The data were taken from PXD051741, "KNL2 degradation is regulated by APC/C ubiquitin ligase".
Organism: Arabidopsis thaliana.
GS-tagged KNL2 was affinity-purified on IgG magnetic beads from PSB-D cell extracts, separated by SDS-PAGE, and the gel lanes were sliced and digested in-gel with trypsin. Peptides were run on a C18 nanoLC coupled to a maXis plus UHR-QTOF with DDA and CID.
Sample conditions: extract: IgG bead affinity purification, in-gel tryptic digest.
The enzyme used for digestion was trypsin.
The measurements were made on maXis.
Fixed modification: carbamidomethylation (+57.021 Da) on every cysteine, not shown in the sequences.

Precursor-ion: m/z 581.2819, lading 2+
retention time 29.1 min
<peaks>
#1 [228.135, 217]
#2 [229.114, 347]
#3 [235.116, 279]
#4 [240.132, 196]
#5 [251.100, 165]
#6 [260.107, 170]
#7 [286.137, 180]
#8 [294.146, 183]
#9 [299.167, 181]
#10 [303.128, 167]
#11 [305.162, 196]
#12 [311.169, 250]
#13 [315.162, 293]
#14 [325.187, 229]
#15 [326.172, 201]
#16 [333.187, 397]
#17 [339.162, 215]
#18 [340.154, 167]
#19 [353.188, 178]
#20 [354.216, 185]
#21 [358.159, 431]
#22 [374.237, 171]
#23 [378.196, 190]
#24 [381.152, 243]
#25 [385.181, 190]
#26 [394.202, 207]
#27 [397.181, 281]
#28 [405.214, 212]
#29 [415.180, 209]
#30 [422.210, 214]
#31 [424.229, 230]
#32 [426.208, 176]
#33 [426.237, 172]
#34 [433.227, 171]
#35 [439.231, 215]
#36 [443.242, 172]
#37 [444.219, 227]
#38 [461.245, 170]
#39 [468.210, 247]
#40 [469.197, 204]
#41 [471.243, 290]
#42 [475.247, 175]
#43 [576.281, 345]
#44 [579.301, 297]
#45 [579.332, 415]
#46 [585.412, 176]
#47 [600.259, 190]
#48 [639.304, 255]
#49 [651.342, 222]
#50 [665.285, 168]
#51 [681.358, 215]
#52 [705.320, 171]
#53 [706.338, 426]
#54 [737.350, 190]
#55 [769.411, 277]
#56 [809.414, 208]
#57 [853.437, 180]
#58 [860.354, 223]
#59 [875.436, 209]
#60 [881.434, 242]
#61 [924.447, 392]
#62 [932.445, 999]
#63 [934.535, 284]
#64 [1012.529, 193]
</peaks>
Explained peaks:
333.187  y2+
461.245  y3+
576.281  y4+
705.320  y5+
875.436  y7+
932.445  y8+
443.242  y3-H2O+
444.219  y3-NH3+
439.231  b5-H2O+
Likeliest peptide: TQGGLEDQWK
How sure: near certain, 99%
Modified residues: none
Formula: C50H76N14O18
Precursor error: +2.6 ppm
Share of listed intensity explained: 19%
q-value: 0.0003
Precursor neutral mass: 1160.549 Da
Stretches of unproven order: T1-Q2, G4-L5, W9-K10